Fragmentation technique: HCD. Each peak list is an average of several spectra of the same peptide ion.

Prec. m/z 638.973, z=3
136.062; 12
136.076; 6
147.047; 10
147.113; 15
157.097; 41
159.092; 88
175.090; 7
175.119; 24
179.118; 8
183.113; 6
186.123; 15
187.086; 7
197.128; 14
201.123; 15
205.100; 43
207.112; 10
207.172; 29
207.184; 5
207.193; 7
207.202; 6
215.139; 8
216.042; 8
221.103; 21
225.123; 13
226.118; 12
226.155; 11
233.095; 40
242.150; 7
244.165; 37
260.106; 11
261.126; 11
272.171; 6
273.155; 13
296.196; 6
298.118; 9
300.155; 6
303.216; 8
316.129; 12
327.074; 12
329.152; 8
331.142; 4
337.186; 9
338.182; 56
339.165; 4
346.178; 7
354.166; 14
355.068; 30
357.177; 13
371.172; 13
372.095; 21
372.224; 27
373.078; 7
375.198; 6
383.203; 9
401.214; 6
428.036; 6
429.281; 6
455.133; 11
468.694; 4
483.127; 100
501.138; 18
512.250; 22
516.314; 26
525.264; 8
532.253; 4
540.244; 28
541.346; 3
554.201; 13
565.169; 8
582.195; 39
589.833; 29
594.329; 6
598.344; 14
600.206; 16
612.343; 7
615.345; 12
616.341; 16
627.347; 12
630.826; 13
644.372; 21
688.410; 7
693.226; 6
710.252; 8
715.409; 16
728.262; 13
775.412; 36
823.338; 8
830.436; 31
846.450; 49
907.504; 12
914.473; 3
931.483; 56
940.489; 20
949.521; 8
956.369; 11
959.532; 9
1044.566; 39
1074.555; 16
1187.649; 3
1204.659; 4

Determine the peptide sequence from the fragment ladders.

Precursor at m/z 638.973 and 3+, hence neutral mass 1913.897 Da.

From the C-terminus, the y series, with water plus one proton (19.018) as its origin:
y1 147.113: +128.095 = K
y2 244.165: +97.052 = P
y4 429.281: +185.116 = a gap that could be G + K
y5 516.314: +87.033 = S
y6 644.372: +128.058 = Q
y7 775.412: +131.040 = M
y8 846.450: +71.038 = A
y9 959.532: +113.082 = L/I
y10 1074.555: +115.023 = D
y11 1187.649: +113.094 = L/I
Last y ion to MH+: 727.26 = a gap that this step does not resolve

b ions: N-terminus first, starting mass one proton (1.007):
b ion 373.078: +372.071 = a gap that this step does not resolve
b ion 501.138: +128.060 = Q
b ion 600.206: +99.068 = V
b ion 728.262: +128.056 = Q
b ion 956.369: +228.107 = a gap that could be D + L/I, or E + V, or M + P

These steps get as far as (372.071 Da)QVQLDLAMQS(185.116 Da)PK, leaving the gaps open. Each L may be isoleucine.

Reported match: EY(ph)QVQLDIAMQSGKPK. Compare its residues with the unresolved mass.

372.071 = EY(ph) (calculated 372.072)
185.116 = GK (calculated 185.116)
The peptide's calculated mass is 1913.896 Da.

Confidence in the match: 99%
Assignments: [(136.076, "immonium Y"), (147.113, "y1"), (216.042, "immonium Y(ph)"), (226.155, "y2-H2O"), (244.165, "y2"), (273.155, "internal SGK"), (300.155, "internal DIA"), (331.142, "internal AMQ"), (355.068, "b2-H2O"), (357.177, "internal QLD"), (373.078, "b2"), (401.214, "internal QSGK"), (429.281, "y4"), (483.127, "b3-H2O"), (501.138, "b3"), (516.314, "y5"), (582.195, "b4-H2O"), (594.329, "y11 2+"), (600.206, "b4"), (627.347, "y6-NH3"), (644.372, "y6"), (710.252, "b5-H2O"), (728.262, "b5"), (775.412, "y7"), (823.338, "b6-H2O"), (846.450, "y8"), (956.369, "b7"), (959.532, "y9"), (1074.555, "y10"), (1187.649, "y11")]